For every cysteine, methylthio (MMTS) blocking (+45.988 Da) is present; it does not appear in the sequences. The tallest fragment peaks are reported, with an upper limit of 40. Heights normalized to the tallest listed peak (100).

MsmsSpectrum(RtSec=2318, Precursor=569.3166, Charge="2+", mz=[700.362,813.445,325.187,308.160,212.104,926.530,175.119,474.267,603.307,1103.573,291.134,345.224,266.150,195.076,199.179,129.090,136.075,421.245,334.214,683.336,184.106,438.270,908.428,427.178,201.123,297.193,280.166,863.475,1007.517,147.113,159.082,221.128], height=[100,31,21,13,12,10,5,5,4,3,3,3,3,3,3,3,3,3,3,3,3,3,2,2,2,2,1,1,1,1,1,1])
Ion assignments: 175.12 [y1], 184.11 [a2], 195.08 [b2-17], 212.10 [b2], 297.19 [a3], 308.16 [b3-17], 325.19 [b3], 345.22 [y3], 421.25 [b4-17], 427.18 [int PEEA], 438.27 [b4], 474.27 [y4], 603.31 [y5], 683.34 [y6-17], 700.36 [y6], 813.45 [y7], 926.53 [y8]
Candidate: NPLLPEEAVR
Estimated confidence: 99%
Lower-ranked matches: nothing close
Modifications: none; Precursor error: -0.3 ppm; Matched intensity: 87%; Protein match: Vitellogenin (E1AW13); Observed mass: 1136.619 Da

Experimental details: This one is from Acipenser baerii. Egg proteins extracted in urea/CHAPS lysis buffer; FASP digestion with TCEP/MMTS and trypsin; Evosep One 88 min gradient on C18 AQ column; Orbitrap Exploris 480 data-dependent acquisition, top 40, HCD NCE 30%. Proteolytic enzyme: trypsin. Measured on Orbitrap Exploris 480.